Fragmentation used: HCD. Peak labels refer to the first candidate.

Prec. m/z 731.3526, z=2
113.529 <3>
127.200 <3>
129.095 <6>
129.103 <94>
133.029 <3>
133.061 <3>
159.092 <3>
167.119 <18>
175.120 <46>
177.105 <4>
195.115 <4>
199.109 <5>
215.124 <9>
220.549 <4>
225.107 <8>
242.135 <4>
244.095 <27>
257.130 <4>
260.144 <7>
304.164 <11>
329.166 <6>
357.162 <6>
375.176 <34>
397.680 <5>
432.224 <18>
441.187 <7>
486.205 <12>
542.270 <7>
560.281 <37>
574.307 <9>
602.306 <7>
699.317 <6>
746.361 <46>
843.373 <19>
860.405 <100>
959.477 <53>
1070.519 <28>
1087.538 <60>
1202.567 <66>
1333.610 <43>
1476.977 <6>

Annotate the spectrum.
175.120 [y1], 304.164 [y2], 432.224 [y3], 560.281 [y4], 746.361 [y5], 860.405 [y6], 959.477 [y7], 1087.538 [y8], 1202.567 [y9], 1333.610 [y10], 260.144 [b2], 375.176 [b3], 602.306 [b5], 542.270 [y4-H2O], 843.373 [y6-NH3], 1070.519 [y8-NH3], 242.135 [b2-H2O], 357.162 [b3-H2O], 486.205 [b4-NH3], 699.317 [b6-NH3], 574.307 [a5], 244.095 [DQ internal], 159.092 [imm. W]

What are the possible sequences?
KMDQVNWQQER [99%]

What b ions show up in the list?
b2, b3 and b5.